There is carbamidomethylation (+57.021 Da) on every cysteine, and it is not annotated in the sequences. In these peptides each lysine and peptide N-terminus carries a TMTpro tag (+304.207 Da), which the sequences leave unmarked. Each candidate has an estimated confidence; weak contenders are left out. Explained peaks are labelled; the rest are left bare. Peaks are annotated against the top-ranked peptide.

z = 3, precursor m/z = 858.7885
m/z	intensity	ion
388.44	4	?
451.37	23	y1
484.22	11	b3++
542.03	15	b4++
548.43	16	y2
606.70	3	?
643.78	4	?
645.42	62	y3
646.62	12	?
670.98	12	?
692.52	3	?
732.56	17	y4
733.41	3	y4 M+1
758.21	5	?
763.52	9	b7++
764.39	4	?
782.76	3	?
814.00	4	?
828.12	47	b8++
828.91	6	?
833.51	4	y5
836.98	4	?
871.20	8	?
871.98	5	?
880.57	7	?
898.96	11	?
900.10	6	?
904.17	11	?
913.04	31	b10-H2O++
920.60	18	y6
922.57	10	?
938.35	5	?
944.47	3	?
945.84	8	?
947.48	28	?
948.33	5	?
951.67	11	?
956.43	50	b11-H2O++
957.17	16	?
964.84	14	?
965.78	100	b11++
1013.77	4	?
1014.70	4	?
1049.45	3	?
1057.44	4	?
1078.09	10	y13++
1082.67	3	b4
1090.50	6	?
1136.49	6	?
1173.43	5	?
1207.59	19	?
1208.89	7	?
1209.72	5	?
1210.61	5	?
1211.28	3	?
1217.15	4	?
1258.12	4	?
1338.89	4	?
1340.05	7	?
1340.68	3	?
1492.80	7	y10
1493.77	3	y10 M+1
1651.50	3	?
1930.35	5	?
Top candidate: DKDDQEWESTSPPK
How sure: 99%
Could also be: none
Modified residues: only the fixed ones
Elemental formula: C94[13C]21H179N21[15N]6O38
Theoretical neutral mass: 2573.3431 Da
Precursor mass error: +0.2 ppm

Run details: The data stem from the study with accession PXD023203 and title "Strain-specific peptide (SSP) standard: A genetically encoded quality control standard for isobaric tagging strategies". In terms of species, the sample is from Mus musculus. Sample conditions: material: liver; mixed channels: liver from 8 mouse strains (129S1/SvImJ, A/J, C57BL/6J, CAST/EiJ, NOD/ShiLtJ, NZO/HlLtJ, PWK/PhJ, WSB/EiJ). The proteins had been digested by trypsin. MS/MS on Orbitrap Eclipse, fragmentation by CID. Fragment tolerance: 0.5 m/z.